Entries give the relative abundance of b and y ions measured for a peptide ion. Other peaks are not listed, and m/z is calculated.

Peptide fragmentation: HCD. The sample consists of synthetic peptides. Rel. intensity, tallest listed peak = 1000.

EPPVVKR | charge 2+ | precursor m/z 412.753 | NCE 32
  175.119 [430] [y1]
  299.705 [190] [y5^2+]
  303.214 [170] [y2]
  348.232 [100] [y6^2+]
  402.282 [290] [y3]
  501.351 [190] [y4]
  598.404 [1000] [y5]

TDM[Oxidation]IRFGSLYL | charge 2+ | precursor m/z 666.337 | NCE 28
  217.082 [70] [b2]
  364.117 [610] [b3]
  477.201 [160] [b4]
  558.299 [140] [y9^2+]
  615.813 [20] [y10^2+]
  855.472 [1000] [y7]
  968.556 [300] [y8]
  1115.592 [50] [y9]

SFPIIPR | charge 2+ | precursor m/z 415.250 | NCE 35
  175.119 [176] [y1]
  235.108 [66] [b2]
  272.172 [308] [y2]
  298.200 [483] [y5^2+]
  385.256 [703] [y3]
  498.340 [681] [y4]
  595.393 [1000] [y5]

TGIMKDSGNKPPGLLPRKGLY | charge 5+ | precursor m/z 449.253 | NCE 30
  159.076 [130] [b2]
  182.081 [250] [y1]
  272.160 [60] [b3]
  295.165 [20] [y2]
  367.221 [70] [y6^2+]
  371.897 [30] [y10^3+]
  404.248 [280] [y11^3+]
  423.763 [40] [y7^2+]
  480.282 [30] [y4]
  503.968 [40] [y14^3+]
  508.816 [70] [y9^2+]
  532.979 [110] [y15^3+]
  557.343 [720] [y10^2+]
  571.321 [130] [y16^3+]
  605.869 [1000] [y11^2+]
  614.019 [230] [y17^3+]
  636.383 [10] [y5]
  657.700 [140] [y18^3+]
  669.916 [30] [y12^2+]
  733.436 [410] [y6]
  755.449 [20] [y14^2+]
  798.965 [40] [y15^2+]
  846.520 [70] [y7]
  856.478 [90] [y16^2+]
  920.526 [20] [y17^2+]
  959.604 [20] [y8]
  1016.625 [60] [y9]
  1113.678 [70] [y10]
  1210.731 [30] [y11]

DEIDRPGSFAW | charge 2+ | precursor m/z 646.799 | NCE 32
  205.097 [1000] [y1]
  245.077 [510] [b2]
  276.134 [410] [y2]
  358.161 [40] [b3]
  423.203 [20] [y3]
  435.701 [30] [b8^2+]
  473.188 [20] [b4]
  509.235 [60] [b9^2+]
  544.754 [40] [b10^2+]
  629.289 [290] [b5]
  664.309 [130] [y6]
  783.363 [50] [b7]
  820.410 [180] [y7]
  870.395 [300] [b8]
  935.437 [520] [y8]
  1017.464 [530] [b9]
  1048.521 [400] [y9]
  1088.501 [880] [b10]

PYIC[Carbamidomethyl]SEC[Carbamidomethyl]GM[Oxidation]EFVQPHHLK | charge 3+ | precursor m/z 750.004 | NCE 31
  147.113 [120] [y1]
  260.197 [130] [y2]
  261.123 [680] [b2]
  316.187 [50] [y5^2+]
  374.207 [160] [b3]
  397.256 [390] [y3]
  503.285 [30] [y8^2+]
  534.238 [160] [b4]
  534.315 [140] [y4]
  631.367 [1000] [y5]
  759.426 [140] [y6]
  814.371 [30] [y13^2+]
  857.887 [40] [y14^2+]
  858.494 [360] [y7]
  937.903 [50] [y15^2+]
  967.365 [160] [b8]
  994.445 [140] [y16^2+]
  1005.563 [210] [y8]
  1075.976 [50] [y17^2+]
  1114.400 [40] [b9]
  1134.605 [150] [y9]
  1243.443 [180] [b10]

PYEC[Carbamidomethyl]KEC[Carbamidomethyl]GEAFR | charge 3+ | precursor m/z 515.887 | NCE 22
  175.119 [30] [y1]
  261.123 [270] [b2]
  322.187 [20] [y2]
  339.649 [20] [b5^2+]
  370.163 [30] [y6^2+]
  390.166 [100] [b3]
  393.224 [70] [y3]
  404.171 [80] [b6^2+]
  434.685 [20] [y7^2+]
  484.186 [90] [b7^2+]
  498.732 [50] [y8^2+]
  512.697 [20] [b8^2+]
  522.267 [30] [y4]
  550.197 [20] [b4]
  577.218 [40] [b9^2+]
  578.747 [330] [y9^2+]
  612.737 [20] [b10^2+]
  643.269 [1000] [y10^2+]
  678.292 [20] [b5]
  724.800 [870] [y11^2+]
  739.319 [80] [y6]
  868.362 [30] [y7]

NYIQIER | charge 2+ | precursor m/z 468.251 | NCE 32
  175.119 [190] [y1]
  278.114 [200] [b2]
  304.162 [80] [y2]
  329.698 [20] [y5^2+]
  391.198 [90] [b3]
  417.246 [200] [y3]
  545.304 [720] [y4]
  658.388 [1000] [y5]
  821.452 [60] [y6]

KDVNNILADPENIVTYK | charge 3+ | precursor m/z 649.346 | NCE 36
  147.113 [250] [y1]
  244.129 [100] [b2]
  286.145 [80] [b5^2+]
  310.176 [320] [y2]
  342.687 [70] [b6^2+]
  343.198 [140] [b3]
  399.229 [20] [b7^2+]
  411.224 [490] [y3]
  457.241 [160] [b4]
  482.261 [360] [y8^2+]
  510.292 [450] [y4]
  539.774 [20] [y9^2+]
  571.283 [1000] [b5]
  623.376 [150] [y5]
  684.367 [860] [b6]
  737.419 [350] [y6]
  797.452 [170] [b7]
  866.462 [240] [y7]
  868.489 [110] [b8]
  963.515 [610] [y8]
  983.516 [180] [b9]
  1078.542 [120] [y9]
  1149.579 [130] [y10]
  1209.611 [20] [b11]
  1262.663 [30] [y11]

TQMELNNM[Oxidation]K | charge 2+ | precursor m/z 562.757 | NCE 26
  147.113 [20] [y1]
  230.114 [820] [b2]
  294.148 [30] [y2]
  361.154 [80] [b3]
  408.191 [60] [y3]
  448.204 [30] [y7^2+]
  490.197 [50] [b4]
  512.234 [40] [y8^2+]
  522.234 [170] [y4]
  603.281 [20] [b5]
  635.318 [200] [y5]
  764.361 [270] [y6]
  895.401 [1000] [y7]

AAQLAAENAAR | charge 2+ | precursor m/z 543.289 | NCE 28
  143.081 [290] [b2]
  175.119 [70] [y1]
  246.156 [60] [y2]
  271.140 [1000] [b3]
  316.162 [20] [y6^2+]
  317.193 [50] [y3]
  351.680 [40] [y7^2+]
  384.224 [250] [b4]
  408.222 [20] [y8^2+]
  431.236 [180] [y4]
  455.261 [130] [b5]
  472.251 [80] [y9^2+]
  507.770 [10] [y10^2+]
  526.298 [30] [b6]
  560.279 [240] [y5]
  631.316 [590] [y6]
  702.353 [800] [y7]
  815.437 [430] [y8]
  943.496 [40] [y9]